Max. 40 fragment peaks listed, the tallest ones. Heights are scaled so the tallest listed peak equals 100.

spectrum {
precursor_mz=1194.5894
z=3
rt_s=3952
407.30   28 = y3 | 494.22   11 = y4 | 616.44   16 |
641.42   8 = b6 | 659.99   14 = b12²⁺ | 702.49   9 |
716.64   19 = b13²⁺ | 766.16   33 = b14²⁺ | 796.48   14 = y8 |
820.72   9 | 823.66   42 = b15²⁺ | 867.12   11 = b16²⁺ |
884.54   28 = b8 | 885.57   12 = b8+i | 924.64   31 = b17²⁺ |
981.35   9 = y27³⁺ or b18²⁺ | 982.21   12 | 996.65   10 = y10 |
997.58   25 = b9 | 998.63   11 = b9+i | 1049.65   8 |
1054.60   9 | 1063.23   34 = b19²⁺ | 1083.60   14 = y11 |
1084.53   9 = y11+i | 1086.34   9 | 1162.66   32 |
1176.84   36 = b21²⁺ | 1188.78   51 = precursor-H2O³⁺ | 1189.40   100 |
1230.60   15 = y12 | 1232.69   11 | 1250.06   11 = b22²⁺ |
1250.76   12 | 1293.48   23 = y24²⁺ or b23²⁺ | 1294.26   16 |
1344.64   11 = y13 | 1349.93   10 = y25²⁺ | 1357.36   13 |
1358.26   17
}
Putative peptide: RGQLGEKDLPHSLVDSDNYLNFSSLSSGASPYK [secure]
Molecular formula: C156H241N43O54
Calculated monoisotopic mass: 3580.7434 Da
Precursor error: +0.8 ppm
Bonds covered: 17 of 32
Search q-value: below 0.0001
From protein: Pleckstrin homology-like domain family B member 2 (Phldb2, Q8K1N2)
Position in protein: 282-314
Precursor neutral mass: 3580.746 Da
Order not fixed by the main ion series: R1-E6, K7-D8, P10-S12, N18-Y19, S24-L25, S26-A29, P31-K33

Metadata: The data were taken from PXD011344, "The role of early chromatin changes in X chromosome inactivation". Species of origin: Mus musculus. Enzymatic digestion was performed using trypsin. The instrument was Orbitrap Fusion, and the fragmentation method was HCD. MS2 resolution: low (0.5 m/z tolerance).